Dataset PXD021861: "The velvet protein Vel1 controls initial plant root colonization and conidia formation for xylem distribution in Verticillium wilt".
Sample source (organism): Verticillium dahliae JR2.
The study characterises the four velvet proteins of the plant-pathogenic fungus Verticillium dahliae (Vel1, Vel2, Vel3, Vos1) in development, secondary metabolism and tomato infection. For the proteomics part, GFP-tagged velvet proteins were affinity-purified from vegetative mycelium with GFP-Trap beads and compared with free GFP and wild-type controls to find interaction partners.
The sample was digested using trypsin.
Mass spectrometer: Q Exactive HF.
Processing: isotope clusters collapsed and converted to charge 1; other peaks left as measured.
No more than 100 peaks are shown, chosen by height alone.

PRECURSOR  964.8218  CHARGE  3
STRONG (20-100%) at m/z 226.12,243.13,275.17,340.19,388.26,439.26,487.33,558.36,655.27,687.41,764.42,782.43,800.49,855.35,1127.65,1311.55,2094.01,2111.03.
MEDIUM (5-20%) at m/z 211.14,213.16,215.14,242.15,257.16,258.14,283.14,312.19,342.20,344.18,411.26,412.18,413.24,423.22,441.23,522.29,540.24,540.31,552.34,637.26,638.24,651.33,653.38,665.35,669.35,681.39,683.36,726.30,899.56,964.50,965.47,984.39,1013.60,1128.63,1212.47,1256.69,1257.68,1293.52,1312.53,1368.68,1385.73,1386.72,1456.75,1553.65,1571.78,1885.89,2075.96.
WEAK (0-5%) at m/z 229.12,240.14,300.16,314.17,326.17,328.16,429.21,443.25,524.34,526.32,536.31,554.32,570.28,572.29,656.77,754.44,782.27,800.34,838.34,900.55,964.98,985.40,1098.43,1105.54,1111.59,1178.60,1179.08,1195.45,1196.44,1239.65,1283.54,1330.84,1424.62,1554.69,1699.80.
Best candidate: LETPIEVPQGEQDAEENNVLEAVLQK
Conf.: 99%
Formula: C124H202N32O47
Calculated monoisotopic mass: 2891.4400 Da
Share of listed intensity explained: 75%
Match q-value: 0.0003
Labelled peaks:
211.14	PI internal
213.16	VL internal
215.14	a2
226.12	PQ internal
229.12	EV internal
242.15	LQ internal
243.13	b2
257.16	y2-H2O
258.14	y2-NH3
275.17	y2
283.14	PQG internal
300.16	EAV internal
312.19	TPI internal
314.17	LEA internal
326.17	b3-H2O
340.19	PIE internal
342.20	IEV internal
344.18	b3
388.26	y3
412.18	PQGE internal
413.24	a4
423.22	b4-H2O
439.26	PIEV internal
441.23	b4
487.33	y4
526.32	a5
536.31	b5-H2O
554.32	b5
558.36	y5
655.27	PQGEQD internal
665.35	b6-H2O
683.36	b6
687.41	y6
754.44	a7
764.42	b7-H2O
782.43	b7
800.49	y7
899.56	y8
1013.60	y9
1105.54	y20²⁺
1127.65	y10
1239.65	y11-NH3
1256.69	y11
1368.68	y12-NH3
1385.73	y12
1456.75	y13
1571.78	y14
1885.89	y17
2075.96	b19-NH3
2094.01	y19-NH3
2111.03	y19